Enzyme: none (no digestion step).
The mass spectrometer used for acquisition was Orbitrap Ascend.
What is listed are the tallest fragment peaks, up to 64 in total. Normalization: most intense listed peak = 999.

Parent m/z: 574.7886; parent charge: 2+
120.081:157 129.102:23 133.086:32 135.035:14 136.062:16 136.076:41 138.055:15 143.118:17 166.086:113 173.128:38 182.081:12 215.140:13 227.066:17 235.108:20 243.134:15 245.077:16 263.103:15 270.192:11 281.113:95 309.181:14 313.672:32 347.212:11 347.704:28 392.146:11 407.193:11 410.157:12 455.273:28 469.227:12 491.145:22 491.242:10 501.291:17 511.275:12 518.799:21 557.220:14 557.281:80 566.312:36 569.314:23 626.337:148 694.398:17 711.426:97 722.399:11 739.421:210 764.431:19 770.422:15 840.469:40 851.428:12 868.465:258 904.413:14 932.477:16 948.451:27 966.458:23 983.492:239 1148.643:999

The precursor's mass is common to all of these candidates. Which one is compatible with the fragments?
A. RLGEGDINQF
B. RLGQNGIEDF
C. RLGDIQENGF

Option B. The number of matched b and y ions is 3 for A, 11 for B and 3 for C.

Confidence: near certain
Assignments: y(1) (166.086), y(2) (281.113), y(3) (410.157), b(2) (270.192), b(4) (455.273), b(5) (569.314), b(6) (626.337), b(6)++ (313.672), b(7) (739.421), b(8) (868.465), b(9) (983.492), y(2)-H2O (263.103), y(3)-H2O (392.146), b(7)-NH3 (722.399), b(9)-NH3 (966.458), a(7) (711.426), a(8) (840.469), int IE-CO (215.140), int ED-H2O (227.066), int IE (243.134), int ED (245.077), imm F (120.081)